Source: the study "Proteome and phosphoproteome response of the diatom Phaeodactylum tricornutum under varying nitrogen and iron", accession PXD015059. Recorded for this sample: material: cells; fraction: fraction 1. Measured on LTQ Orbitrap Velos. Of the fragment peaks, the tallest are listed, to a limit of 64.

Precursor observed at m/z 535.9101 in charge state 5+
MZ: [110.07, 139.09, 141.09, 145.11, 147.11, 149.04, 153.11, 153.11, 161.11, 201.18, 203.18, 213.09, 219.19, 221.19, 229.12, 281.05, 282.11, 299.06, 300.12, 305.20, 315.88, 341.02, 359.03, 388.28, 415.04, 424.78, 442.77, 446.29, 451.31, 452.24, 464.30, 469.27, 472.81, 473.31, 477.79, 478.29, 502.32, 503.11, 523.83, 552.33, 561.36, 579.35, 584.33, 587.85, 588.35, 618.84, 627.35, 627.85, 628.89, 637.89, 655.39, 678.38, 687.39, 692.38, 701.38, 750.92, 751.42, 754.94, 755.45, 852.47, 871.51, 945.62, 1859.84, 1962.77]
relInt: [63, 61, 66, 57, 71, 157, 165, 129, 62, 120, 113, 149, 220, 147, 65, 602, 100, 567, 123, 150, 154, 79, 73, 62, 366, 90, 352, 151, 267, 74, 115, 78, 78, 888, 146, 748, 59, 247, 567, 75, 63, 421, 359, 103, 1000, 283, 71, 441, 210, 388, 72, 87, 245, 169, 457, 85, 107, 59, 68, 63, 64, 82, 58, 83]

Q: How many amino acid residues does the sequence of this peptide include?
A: Residue count: 16.

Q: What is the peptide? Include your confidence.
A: [+304.2054]-M[+15.9949]K[+304.2054]APDSFVETPAGIRK[+304.2054] (confident, 99%)

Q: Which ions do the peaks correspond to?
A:
m/z 451.31: y(1)
m/z 424.78: y(5)(2+)
m/z 945.62: y(6)
m/z 473.31: y(6)(2+)
m/z 315.88: y(6)(3+)
m/z 523.83: y(7)(2+)
m/z 588.35: y(8)(2+)
m/z 637.89: y(9)(2+)
m/z 754.94: y(11)(2+)
m/z 452.24: b(1)
m/z 442.77: b(2)(2+)
m/z 478.29: b(3)(2+)
m/z 584.33: b(5)(2+)
m/z 627.85: b(6)(2+)
m/z 701.38: b(7)(2+)
m/z 750.92: b(8)(2+)
m/z 579.35: y(8)-H2O(2+)
m/z 628.89: y(9)-H2O(2+)
m/z 618.84: b(6)-H2O(2+)
m/z 692.38: b(7)-H2O(2+)
m/z 213.09: internal PD
m/z 229.12: internal VE
m/z 282.11: internal PDS-H2O
m/z 300.12: internal PDS
m/z 751.42: b(8)(2+) iso1
m/z 755.45: y(11)(2+) iso1

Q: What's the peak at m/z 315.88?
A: You are looking at y(6)(3+) at m/z 315.88, which corresponds to the last 6 residues (PAGIRK), charge 3+.

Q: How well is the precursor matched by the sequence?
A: The expected m/z is 535.9122, making the error -3.9 ppm.